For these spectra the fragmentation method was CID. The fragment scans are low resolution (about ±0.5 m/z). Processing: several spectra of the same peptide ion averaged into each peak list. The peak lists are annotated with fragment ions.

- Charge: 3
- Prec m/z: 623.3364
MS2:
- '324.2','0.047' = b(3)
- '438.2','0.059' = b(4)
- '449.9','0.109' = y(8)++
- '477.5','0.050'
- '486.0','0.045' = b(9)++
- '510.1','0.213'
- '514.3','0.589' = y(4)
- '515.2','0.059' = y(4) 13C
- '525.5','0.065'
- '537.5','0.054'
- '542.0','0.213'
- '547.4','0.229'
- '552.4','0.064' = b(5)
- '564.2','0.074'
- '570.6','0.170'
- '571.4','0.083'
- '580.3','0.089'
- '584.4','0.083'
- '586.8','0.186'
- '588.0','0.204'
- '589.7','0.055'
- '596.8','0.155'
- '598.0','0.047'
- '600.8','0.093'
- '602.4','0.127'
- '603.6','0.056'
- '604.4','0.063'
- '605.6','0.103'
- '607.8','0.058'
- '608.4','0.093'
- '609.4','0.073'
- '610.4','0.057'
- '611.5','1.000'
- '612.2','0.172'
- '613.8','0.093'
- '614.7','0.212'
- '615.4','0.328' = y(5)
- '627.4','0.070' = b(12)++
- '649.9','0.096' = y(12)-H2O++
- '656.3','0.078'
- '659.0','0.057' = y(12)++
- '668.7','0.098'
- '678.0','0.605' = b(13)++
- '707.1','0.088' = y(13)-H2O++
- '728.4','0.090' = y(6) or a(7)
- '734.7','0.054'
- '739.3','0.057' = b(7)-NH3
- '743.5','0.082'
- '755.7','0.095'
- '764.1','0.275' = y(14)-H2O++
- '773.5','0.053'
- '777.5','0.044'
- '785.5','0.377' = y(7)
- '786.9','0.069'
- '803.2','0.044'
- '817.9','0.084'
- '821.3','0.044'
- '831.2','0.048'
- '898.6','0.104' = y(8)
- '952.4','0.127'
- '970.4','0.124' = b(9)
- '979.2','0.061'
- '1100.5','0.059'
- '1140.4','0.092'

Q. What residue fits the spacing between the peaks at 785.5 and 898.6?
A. A gap of 113.1 fits leucine or isoleucine (L/I), residue mass 113.1.

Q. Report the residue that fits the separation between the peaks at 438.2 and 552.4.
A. Here the gap is 114.2, a match for asparagine (N) with its residue mass of 114.0.

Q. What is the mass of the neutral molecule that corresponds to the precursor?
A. It comes to 1866.987 Da, via (m/z − 1.00728) × 3.

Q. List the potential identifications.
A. Q(pyro)VLNNGM(ox)TLLGLTPLER 0.99